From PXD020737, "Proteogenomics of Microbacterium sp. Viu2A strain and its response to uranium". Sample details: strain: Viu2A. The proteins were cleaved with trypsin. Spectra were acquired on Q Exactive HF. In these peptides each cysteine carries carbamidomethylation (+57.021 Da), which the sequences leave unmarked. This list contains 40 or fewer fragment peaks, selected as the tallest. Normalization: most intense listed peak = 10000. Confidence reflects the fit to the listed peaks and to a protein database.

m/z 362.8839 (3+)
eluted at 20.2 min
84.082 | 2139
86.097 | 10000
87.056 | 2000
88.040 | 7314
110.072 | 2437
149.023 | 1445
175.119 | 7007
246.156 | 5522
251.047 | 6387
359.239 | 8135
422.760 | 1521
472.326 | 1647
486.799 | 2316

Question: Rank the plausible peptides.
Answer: NKRSELLAR
Estimated probability: 99%

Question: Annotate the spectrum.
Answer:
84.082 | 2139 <immonium K-NH3>
86.097 | 10000 <immonium L/I>
87.056 | 2000 <a1>
88.040 | 7314 <?>
110.072 | 2437 <?>
149.023 | 1445 <?>
175.119 | 7007 <y1>
246.156 | 5522 <y2>
251.047 | 6387 <?>
359.239 | 8135 <y3>
422.760 | 1521 <y7 2+>
472.326 | 1647 <y4>
486.799 | 2316 <y8 2+>

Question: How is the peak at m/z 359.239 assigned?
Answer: m/z 359.239 is due to y3, that is, the last 3 residues (LAR), charge 1+.

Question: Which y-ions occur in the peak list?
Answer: y1, y2, y3, y4, y7 and y8.

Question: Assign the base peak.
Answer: m/z: 86.097 | Ion: immonium L/I | Description: the immonium ion of leucine or isoleucine